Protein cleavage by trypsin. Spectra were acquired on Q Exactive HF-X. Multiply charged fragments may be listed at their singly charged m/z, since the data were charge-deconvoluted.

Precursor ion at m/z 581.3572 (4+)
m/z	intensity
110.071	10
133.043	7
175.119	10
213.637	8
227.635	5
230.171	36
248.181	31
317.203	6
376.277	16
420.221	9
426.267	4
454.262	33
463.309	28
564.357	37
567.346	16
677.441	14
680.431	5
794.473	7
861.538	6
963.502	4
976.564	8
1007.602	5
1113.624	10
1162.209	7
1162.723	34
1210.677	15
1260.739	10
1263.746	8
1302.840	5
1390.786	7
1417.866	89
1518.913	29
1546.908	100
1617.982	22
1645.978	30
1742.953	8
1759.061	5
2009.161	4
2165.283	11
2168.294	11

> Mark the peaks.
376.277 [y1 +K[TMT6plex]], 463.309 [y2 +S], 564.357 [y3 +T], 677.441 [y4 +L], 1302.840 [b5], 1417.866 [b6 +D], 1546.908 [b7 +E], 1645.978 [b8 +V], 1759.061 [b9 +L], 1518.913 [a7], 1617.982 [a8], 230.171 [tag ion]

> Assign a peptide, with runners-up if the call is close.
[TMT6plex]-K[TMT6plex]QK[TMT6plex]TEDEVLTSK[TMT6plex]
Conf.: 0.99
Runners-up: none in contention